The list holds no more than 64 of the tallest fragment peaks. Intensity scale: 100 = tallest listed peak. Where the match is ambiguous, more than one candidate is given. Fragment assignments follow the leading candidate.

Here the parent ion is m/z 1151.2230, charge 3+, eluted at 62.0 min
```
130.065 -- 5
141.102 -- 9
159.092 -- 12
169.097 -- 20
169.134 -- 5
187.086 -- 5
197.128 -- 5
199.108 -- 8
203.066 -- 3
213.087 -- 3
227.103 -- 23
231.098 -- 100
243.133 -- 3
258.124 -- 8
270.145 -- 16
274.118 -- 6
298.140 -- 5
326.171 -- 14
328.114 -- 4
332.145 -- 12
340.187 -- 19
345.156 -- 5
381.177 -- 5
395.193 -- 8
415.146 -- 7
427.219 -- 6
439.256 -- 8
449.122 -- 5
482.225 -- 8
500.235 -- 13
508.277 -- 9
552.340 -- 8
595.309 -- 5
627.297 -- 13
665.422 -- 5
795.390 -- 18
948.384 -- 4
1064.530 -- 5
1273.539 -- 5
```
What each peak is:
y2 +PD	231.10
y3 +T	332.15
y5 +PA	500.24
b2 +AW	258.12
b3 +S	345.16
b9	948.38
b12 +PVE	1273.54
y2-H2O	213.09
y5-H2O	482.23
AP-CO internal	141.10
AP internal	169.10
PV-CO internal	169.13
PV internal	197.13
TP internal	199.11
DS internal	203.07
PE internal	227.10
EL internal	243.13
PAT internal	270.15
WS internal	274.12
APE internal	298.14
PVE internal	326.17
PEL internal	340.19
PAPE internal	395.19
PELS internal	427.22
PVEL internal	439.26
PAPEL internal	508.28
PVELL internal	552.34
PAPELS internal	595.31
PELSAE internal	627.30
PVELLL internal	665.42
imm. W	159.09
Likeliest peptide: AWSWSGDSAPVELLLSDETLPAPELSAEPATPD (low, 60%); another sequence or form (low, 40%)

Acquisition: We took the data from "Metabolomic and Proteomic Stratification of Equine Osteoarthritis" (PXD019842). Sample origin: Equus caballus. The sample: material: synovial fluid; extract: native (no depletion). The protease here was trypsin. Instrument used: Q Exactive.